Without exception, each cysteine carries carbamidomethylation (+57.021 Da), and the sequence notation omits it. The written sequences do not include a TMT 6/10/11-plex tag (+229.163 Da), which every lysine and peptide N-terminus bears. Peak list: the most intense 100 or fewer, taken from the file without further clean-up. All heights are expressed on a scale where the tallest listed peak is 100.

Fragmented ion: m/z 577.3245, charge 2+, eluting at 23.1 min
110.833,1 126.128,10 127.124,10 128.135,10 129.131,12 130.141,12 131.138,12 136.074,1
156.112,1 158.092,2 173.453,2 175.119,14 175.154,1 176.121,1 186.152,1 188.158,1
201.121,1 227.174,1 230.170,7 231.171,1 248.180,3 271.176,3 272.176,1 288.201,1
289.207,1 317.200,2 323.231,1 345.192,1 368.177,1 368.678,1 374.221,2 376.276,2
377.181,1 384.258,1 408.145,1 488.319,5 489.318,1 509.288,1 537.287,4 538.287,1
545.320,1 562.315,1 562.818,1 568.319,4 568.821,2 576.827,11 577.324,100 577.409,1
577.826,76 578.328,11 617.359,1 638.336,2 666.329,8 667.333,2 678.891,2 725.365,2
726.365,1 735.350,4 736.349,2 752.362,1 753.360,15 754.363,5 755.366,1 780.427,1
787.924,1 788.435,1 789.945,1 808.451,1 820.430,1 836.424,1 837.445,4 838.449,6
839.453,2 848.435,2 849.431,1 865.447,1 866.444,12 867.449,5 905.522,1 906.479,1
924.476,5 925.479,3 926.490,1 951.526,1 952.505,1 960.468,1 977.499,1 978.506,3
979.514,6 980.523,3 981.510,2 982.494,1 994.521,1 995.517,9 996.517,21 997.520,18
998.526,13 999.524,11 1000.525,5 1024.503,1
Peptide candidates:
  SGYESLLR - secure
Calculated mass: 1152.6342 Da
Mass error: +0.2 ppm
Backbone bonds with an ion: 7 of 7
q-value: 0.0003
Precursor neutral mass: 1152.634 Da
Assigned peaks: 126.128 tag reporter | 127.124 tag reporter | 128.135 tag reporter | 129.131 tag reporter | 130.141 tag reporter | 131.138 tag reporter | 136.074 imm Y | 158.092 y1-NH3 | 175.119 y1 | 176.121 y1 M+1 | 201.121 int. SL | 227.174 int. LL | 230.170 whole tag | 231.171 whole tag M+1 | 271.176 y2-NH3 | 288.201 y2 | 289.207 a1 | 317.200 b1 | 374.221 b2 | 384.258 y3-NH3 | 488.319 y4 | 509.288 a3 | 537.287 b3 | 538.287 b3 M+1 | 568.319 precursor-H2O^2 | 568.821 precursor-H2O^2 M+1 | 577.324 precursor^2 | 577.826 precursor^2 M+1 | 578.328 precursor^2 M+2 | 617.359 y5 | 638.336 a4 | 666.329 b4 | 667.333 b4 M+1 | 725.365 a5 | 726.365 a5 M+1 | 735.350 b5-H2O | 736.349 b5-H2O M+1 | 753.360 b5 | 754.363 b5 M+1 | 755.366 b5 M+2 | 780.427 y6 | 820.430 y7-NH3 | 837.445 y7 | 838.449 a6 | 839.453 a6 M+1 | 848.435 b6-H2O | 849.431 b6-H2O M+1 | 866.444 b6 | 867.449 b6 M+1 | 951.526 a7 | 979.514 b7 | 980.523 b7 M+1

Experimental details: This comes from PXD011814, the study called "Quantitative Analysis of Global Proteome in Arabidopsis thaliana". Species of origin: Arabidopsis thaliana. Sample conditions: material: seedling. Proteolytic enzyme: trypsin. Acquisition: HCD on Q Exactive.